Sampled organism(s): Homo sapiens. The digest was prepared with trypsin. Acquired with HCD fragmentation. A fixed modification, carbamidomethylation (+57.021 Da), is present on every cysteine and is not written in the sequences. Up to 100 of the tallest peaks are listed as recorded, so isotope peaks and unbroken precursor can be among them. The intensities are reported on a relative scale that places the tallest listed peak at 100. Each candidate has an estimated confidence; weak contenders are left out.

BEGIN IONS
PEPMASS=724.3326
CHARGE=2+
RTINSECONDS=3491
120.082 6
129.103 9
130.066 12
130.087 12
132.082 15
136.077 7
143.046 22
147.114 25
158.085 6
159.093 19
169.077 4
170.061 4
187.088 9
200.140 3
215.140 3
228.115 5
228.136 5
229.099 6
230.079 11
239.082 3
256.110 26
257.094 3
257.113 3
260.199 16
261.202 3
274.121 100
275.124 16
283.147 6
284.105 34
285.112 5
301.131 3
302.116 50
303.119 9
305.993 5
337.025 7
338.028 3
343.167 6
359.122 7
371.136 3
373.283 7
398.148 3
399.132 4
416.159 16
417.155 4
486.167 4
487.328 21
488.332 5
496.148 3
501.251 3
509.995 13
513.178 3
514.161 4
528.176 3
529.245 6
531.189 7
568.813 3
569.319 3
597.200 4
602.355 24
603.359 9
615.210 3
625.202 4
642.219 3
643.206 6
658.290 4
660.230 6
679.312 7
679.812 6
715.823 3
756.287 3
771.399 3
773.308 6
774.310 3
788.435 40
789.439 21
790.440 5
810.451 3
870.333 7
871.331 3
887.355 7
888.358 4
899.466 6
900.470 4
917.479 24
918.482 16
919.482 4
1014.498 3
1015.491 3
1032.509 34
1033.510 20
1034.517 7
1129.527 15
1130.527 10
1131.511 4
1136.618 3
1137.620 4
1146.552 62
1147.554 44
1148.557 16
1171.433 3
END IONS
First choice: N[Deamidated]WNDEWDNLIK [confident, 99%]
Molecular formula: C65H90N16O22; Monoisotopic mass: 1446.6416 Da; Error: +6.3 ppm; Matched intensity: 73%; Cleavages seen: 9 of 10; From protein: Tumor necrosis factor alpha-induced protein 3 (TNFAIP3, P21580); Organism: Homo sapiens; Order not fixed by the main ion series: N1-W2
Peak assignments: a2 = 274.121, y9 = 1146.552, b2 = 302.116, y9 13C = 1147.554, y6 = 788.435, b2-H2O = 284.105, y8 = 1032.509, y1 = 147.114, y5 = 602.355, y7 = 917.479, y6 13C = 789.439, y4 = 487.328, y8 13C = 1033.510, imm(W) = 159.093, a2 13C = 275.124, y9 13C2 = 1148.557, y2 = 260.199, b3 = 416.159, y7 13C = 918.482, y9-NH3 = 1129.527, y1-NH3 = 130.087, int ND = 230.079, y9-NH3 13C = 1130.527, y5 13C = 603.359, y1-H2O = 129.103, b2 13C = 303.119, y3 = 373.283, b4 = 531.189, y8 13C2 = 1034.517, int NDE = 359.122, y7-H2O = 899.466, b5 = 660.230, int WDNL = 529.245, b5-NH3 = 643.206, y6 13C2 = 790.440, y4 13C = 488.332, int NL = 228.136, b4-NH3 = 514.161, y7 13C2 = 919.482, y7-H2O 13C = 900.470, b3-NH3 = 399.132, int WN = 301.131, b4-H2O = 513.178, int NL-CO = 200.140, b9-NH3 = 1171.433, y8-H2O = 1014.498, parent-NH3^2 = 715.823, b5-H2O = 642.219, b3-H2O = 398.148, y2 13C = 261.202